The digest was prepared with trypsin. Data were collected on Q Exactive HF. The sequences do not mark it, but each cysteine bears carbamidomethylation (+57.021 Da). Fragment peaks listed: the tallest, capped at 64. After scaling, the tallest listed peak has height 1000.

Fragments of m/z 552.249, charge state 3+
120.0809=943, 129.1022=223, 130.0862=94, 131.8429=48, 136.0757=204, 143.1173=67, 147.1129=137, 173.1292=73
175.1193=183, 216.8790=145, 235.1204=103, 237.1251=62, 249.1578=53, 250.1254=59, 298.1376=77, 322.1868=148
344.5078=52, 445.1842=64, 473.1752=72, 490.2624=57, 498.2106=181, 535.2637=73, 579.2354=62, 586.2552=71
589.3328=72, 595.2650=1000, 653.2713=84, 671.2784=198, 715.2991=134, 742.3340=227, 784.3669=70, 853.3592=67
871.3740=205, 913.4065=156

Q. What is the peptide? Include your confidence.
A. TPHGDYIEFPCYR - very strong

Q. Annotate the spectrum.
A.
120.0809	imm. F
136.0757	imm. Y
175.1193	y1
235.1204	int(PH)
298.1376	y4++
473.1752	int(HGDY)
498.2106	y3
595.2650	y4
653.2713	b6-H2O
671.2784	b6
742.3340	y5
784.3669	b7
853.3592	y6-H2O
871.3740	y6
913.4065	b8

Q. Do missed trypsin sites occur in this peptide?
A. There are none.

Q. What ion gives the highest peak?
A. The ion at m/z 595.2650 is y4, corresponding to the last 4 residues (PCYR), charge 1+.

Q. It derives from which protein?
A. Polyunsaturated fatty acid 5-lipoxygenase (ALOX5, P09917), residues 90 to 102.